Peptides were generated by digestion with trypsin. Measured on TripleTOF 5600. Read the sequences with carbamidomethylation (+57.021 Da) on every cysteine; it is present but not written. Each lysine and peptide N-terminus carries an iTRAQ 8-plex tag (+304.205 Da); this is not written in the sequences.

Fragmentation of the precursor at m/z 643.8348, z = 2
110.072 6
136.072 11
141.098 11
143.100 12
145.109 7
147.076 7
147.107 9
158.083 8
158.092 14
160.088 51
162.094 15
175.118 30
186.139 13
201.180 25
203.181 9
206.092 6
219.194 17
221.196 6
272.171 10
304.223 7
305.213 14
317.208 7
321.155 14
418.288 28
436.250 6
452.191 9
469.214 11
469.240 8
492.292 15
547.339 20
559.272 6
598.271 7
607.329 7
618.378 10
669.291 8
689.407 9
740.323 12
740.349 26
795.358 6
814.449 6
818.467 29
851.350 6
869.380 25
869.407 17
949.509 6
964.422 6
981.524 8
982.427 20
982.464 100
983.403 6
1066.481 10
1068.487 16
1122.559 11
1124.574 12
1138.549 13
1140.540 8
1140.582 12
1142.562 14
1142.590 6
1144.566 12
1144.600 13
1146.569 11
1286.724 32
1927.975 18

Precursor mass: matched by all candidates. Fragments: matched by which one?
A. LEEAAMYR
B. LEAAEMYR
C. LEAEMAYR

B = LEAAEMYR. Matched b and y ions by option: 7 for A, 11 for B and 7 for C.

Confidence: 99%
Labelled peaks:
- 158.09: y1-NH3
- 175.12: y1
- 305.21: cleaved tag
- 321.16: y2-NH3
- 452.19: y3-NH3
- 469.21: y3
- 547.34: b2
- 598.27: y4
- 618.38: b3
- 669.29: y5
- 689.41: b4
- 740.35: y6
- 818.47: b5
- 869.38: y7
- 949.51: b6